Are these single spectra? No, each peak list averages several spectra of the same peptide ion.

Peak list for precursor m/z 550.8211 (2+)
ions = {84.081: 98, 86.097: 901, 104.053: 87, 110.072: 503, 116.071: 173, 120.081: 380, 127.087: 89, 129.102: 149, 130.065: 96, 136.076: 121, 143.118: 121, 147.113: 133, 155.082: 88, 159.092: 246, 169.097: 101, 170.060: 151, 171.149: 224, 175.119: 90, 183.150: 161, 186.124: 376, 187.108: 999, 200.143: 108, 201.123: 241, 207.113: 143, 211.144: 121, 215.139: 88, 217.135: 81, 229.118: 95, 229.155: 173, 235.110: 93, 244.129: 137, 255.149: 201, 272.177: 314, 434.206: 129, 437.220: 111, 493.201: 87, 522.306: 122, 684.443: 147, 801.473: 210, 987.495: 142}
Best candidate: WLAVLLEEK
Probability correct: 90%
Mods: none
Formula: C53H85N11O14
Calculated mass: 1099.6277 Da
Backbone bonds with an ion: 2 of 8
Order not shown by the fragments: W1-L2, A3-E8
Marked peaks: 147.113 = y1 | 801.473 = y7 | 129.102 = y1-18 | 272.177 = a2 | 84.081 = imm(K-17) | 86.097 = imm(L/I) | 159.092 = imm(W)

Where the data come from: The sample originates from Escherichia coli. The experiment used HCD for fragmentation.